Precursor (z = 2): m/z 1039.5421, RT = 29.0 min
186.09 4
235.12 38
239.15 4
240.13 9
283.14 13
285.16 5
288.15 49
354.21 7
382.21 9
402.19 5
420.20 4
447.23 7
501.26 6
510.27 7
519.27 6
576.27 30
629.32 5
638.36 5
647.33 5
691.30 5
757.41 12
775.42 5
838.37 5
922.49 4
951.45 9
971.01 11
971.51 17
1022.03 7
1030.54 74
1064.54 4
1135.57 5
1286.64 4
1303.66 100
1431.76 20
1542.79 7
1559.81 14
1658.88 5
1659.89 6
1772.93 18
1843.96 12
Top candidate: HPANVQKPAAILFDEQSGR (confidence 99%)
Share of listed intensity explained: 98%
Bond coverage: 14 of 18
What each peak is: y12+ (1303.66), parent-H2O++ (1030.54), b3-H2O+ (288.15), b2+ (235.12), y5+ (576.27), y13+ (1431.76), y16+ (1772.93), y18++ 13C (971.51), y14+ (1559.81), PAN internal (283.14), b7-H2O+ (757.41), y17+ (1843.96), y18++ (971.01), y8+ (951.45), PAA internal (240.13), PANV internal (382.21), PANVQ internal (510.27), y14-NH3+ (1542.79), QKP internal (354.21), y4+ (447.23), b5+ (519.27), b5-H2O+ (501.26), y15+ 13C (1659.89), b6+ (647.33), y6+ (691.30), y10+ (1135.57), y7+ (838.37), PANVQK internal (638.36), y15+ (1658.88), b6-H2O+ (629.32), b7+ (775.42), ANV internal (285.16), b4-H2O+ (402.19), y17++ (922.49), AN internal (186.09), y12-NH3+ (1286.64), y9+ (1064.54), b4+ (420.20)

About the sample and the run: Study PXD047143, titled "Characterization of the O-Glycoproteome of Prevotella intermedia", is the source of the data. Sample organism: Prevotella intermedia ATCC 25611 = DSM 20706. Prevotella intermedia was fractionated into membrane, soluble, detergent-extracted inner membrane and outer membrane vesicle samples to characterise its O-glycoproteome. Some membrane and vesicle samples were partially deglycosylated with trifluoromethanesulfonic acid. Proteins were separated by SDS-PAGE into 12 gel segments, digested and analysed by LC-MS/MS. Recorded for this sample: strain: ATCC 25611. Protease used: trypsin. The measurements were made on Orbitrap Fusion Lumos.